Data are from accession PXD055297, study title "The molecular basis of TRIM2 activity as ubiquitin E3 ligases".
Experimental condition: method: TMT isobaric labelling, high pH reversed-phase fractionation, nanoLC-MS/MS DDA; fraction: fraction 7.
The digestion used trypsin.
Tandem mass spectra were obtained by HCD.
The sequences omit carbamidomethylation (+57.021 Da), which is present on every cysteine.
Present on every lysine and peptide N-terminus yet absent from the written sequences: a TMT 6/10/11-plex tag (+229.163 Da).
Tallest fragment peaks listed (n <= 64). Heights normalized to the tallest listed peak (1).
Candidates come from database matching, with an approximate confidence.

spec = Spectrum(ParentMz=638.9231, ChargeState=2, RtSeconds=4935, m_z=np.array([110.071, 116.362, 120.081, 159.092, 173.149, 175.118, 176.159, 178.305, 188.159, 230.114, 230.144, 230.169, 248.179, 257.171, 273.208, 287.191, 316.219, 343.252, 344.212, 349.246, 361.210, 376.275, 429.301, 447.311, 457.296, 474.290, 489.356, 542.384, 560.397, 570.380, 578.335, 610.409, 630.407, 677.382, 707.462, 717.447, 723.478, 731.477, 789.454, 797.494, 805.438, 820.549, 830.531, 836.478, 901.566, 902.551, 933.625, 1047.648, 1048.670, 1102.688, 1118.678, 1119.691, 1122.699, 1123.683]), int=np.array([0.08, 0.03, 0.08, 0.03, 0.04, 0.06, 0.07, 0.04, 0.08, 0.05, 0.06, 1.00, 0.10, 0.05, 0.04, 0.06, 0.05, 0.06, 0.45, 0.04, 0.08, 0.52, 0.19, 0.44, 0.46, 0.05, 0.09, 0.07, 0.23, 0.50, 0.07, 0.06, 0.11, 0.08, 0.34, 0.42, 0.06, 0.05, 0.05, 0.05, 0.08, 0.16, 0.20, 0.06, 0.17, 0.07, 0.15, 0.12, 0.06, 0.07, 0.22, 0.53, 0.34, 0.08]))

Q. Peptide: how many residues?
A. Residues: 7.

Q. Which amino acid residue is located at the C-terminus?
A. Lysine [K].

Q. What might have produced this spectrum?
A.
1. NLLFIAK (secure, 99%)

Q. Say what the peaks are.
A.
376.275  y1
447.311  y2
560.397  y3
707.462  y4
820.549  y5
933.625  y6
344.212  b1
457.296  b2
570.380  b3
717.447  b4
830.531  b5
901.566  b6
316.219  a1
429.301  a2
542.384  a3
630.407  prec-NH3^2
120.081  immonium F
230.169  whole tag

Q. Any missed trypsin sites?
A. There are none.

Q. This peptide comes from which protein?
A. Small subunit processome component 20 homolog (Utp20, Q5XG71, Mus musculus), residues 2556 to 2562.

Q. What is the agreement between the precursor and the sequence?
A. The m/z should be 638.9233 in theory, so the error is -0.3 ppm.